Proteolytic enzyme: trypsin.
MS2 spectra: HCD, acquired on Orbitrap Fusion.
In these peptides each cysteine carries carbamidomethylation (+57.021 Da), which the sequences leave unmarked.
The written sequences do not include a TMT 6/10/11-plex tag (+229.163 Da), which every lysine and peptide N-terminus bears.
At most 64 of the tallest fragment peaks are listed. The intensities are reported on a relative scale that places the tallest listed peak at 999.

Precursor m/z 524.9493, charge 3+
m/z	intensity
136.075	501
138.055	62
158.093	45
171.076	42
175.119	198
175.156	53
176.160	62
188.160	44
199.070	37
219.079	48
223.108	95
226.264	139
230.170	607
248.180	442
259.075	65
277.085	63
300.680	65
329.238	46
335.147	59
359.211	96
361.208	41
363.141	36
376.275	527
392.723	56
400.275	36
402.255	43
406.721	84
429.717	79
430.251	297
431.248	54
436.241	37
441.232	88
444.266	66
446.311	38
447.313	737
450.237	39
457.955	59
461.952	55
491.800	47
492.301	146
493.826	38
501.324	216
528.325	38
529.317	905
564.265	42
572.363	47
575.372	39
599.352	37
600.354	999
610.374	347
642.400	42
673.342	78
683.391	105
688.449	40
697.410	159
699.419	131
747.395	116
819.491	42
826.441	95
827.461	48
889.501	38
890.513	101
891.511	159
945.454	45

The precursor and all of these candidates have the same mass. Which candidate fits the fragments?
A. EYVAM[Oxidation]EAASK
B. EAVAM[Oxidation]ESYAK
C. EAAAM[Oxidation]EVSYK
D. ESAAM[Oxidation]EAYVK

B, namely EAVAM[Oxidation]ESYAK. b and y ions that find a matching peak: 3 for A, 10 for B, 3 for C and 2 for D.

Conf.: almost certain, 99%
Peak assignments:
ion	m/z
immonium Y	136.075
AM[Oxidation] internal	219.079
tag ion	230.170
M[Oxidation]E-H2O internal	259.075
M[Oxidation]E internal	277.085
b_1	359.211
y_1	376.275
a_2	402.255
b_2	430.251
y_2	447.313
a_3	501.324
b_3	529.317
a_4	572.363
b_4	600.354
y_3	610.374
b_5-CH4SO	683.391
y_4	697.410
b_5	747.395
y_5	826.441
b_7-H2O	945.454